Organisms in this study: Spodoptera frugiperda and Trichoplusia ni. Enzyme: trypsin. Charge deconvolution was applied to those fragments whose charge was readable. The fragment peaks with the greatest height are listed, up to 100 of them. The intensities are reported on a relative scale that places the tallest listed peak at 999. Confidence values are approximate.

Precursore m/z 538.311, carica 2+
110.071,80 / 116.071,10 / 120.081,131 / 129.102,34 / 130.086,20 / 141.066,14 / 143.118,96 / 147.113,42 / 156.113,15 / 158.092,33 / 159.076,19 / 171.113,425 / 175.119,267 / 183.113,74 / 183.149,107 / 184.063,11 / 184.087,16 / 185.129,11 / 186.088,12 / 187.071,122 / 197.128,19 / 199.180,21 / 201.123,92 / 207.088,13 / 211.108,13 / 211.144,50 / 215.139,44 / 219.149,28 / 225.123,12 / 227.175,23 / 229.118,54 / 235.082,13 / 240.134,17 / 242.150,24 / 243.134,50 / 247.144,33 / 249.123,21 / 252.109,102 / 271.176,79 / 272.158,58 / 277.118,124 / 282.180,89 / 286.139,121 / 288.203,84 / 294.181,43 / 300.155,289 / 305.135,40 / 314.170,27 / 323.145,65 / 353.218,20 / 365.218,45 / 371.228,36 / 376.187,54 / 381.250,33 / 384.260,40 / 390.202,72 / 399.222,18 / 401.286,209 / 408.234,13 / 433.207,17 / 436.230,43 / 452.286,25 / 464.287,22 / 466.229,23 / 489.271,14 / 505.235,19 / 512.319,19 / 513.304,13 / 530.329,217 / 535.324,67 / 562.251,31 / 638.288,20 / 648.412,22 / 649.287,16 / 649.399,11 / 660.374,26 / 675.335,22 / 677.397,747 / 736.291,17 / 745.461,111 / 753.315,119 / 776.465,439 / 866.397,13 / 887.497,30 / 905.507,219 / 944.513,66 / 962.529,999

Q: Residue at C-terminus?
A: Arginine [R].

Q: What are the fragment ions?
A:
175.119	y1 +R
288.203	y2 +I
401.286	y3 +I
530.329	y4 +E
677.397	y5 +F
776.465	y6 +V
905.507	y7 +E
962.529	y8 +G
171.113	b2 +IG
300.155	b3 +E
399.222	b4 +V
675.335	b6 +FE
158.092	y1-NH3
271.176	y2-NH3
384.260	y3-NH3
512.319	y4-H2O
513.304	y4-NH3
660.374	y5-NH3
887.497	y7-H2O
944.513	y8-H2O
143.118	a2
272.158	a3
371.228	a4
159.076	GE-CO internal
187.071	GE internal
199.180	II-CO internal
201.123	EV-CO internal
211.108	EV-H2O internal
215.139	EI-CO internal
219.149	VF-CO internal
225.123	EI-H2O internal
227.175	II internal
229.118	EV internal
243.134	EI internal
247.144	VF internal
249.123	FE-CO internal
277.118	FE internal
286.139	GEV internal
376.187	EVF internal
390.202	FEI internal
433.207	GEVF internal
489.271	VFEI internal
120.081	Imm-F

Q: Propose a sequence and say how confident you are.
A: IGEVFEIIR, 99%

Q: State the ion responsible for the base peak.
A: m/z 962.529, ion y8, the last 8 residues (GEVFEIIR), charge 1+.